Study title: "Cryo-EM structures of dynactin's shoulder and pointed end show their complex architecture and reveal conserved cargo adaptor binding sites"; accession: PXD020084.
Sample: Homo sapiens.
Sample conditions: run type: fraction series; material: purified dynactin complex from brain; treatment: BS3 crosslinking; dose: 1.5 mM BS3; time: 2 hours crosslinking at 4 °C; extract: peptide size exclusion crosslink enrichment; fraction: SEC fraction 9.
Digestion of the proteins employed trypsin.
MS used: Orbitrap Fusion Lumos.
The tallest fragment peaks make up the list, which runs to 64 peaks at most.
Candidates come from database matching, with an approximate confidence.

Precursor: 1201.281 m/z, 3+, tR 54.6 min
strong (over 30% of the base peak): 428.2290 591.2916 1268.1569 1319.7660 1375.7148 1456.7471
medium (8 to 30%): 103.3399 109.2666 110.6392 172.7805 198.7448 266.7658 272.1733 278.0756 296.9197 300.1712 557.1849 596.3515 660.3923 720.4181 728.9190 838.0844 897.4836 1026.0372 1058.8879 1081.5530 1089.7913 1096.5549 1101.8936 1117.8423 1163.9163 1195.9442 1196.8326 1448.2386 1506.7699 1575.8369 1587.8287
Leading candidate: IWQYVYSKDQLQTFSEEHPVLLTEAPLNPR
Estimated confidence: very likely
Mods: none
Chemical formula: C166H249N41O49
Calculated monoisotopic mass: 3600.8253 Da
Peak labels: 1319.7660 -> y12, 1456.7471 -> y25++, 428.2290 -> b3, 591.2916 -> b4, 272.1733 -> y2, 300.1712 -> b2, 660.3923 -> y12++, 720.4181 -> y13-NH3++, 596.3515 -> y5, 728.9190 -> y13++, 1448.2386 -> y25-NH3++, 897.4836 -> y8, 1587.8287 -> y27++